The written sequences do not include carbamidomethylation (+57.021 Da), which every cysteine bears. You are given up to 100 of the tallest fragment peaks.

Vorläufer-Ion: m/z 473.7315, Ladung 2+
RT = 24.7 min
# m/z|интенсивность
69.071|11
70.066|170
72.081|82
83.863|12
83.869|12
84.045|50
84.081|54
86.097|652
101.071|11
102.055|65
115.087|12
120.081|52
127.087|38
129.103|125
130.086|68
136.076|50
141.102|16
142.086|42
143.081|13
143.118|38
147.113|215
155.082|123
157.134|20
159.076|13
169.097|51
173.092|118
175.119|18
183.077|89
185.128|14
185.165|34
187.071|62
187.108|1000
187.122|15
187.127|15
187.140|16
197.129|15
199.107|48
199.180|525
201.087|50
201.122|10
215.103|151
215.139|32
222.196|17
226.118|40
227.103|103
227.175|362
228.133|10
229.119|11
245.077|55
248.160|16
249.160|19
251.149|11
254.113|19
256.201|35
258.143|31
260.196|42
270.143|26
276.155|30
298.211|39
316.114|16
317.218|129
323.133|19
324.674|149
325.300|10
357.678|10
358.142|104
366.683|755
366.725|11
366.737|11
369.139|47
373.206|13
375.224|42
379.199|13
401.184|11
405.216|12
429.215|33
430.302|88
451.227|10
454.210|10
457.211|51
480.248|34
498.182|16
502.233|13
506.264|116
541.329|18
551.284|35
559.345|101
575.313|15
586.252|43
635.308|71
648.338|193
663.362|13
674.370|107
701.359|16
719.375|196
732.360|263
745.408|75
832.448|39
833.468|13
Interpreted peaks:
147.113,y1+ +K
276.155,y2+ +E
375.224,y3+ +V
506.264,y4+ +M
635.308,y5+ +E
732.360,y6+ +P
366.683,y6++
215.103,b2+ +DV
129.103,y1-H2O+
130.086,y1-NH3+
258.143,y2-H2O+
357.678,y6-H2O++
187.108,a2+
358.142,internal PEM
457.211,internal VPEM
586.252,internal PEMVE
70.066,imm. P
72.081,imm. V
84.045,imm. E-H2O
84.081,imm. K-NH3
102.055,imm. E
ID: DVPEMVEK
ID confidence: high
Modifications: none
Chemical formula: C40H67N9O15S
Theoretical neutral mass: 945.4477 Da
Error: +0.8 ppm
Explained intensity: 44%
Bond coverage: 6 of 7
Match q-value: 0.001
Source protein: Uncharacterized protein (PSYICH_LOCUS2493, A0A9P0CHA6)
Neutral mass: 945.448 Da

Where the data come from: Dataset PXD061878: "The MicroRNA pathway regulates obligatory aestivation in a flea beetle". The sample was obtained from Psylliodes chrysocephalus. The protease used was trypsin. The instrument was Q Exactive, and the fragmentation method was HCD.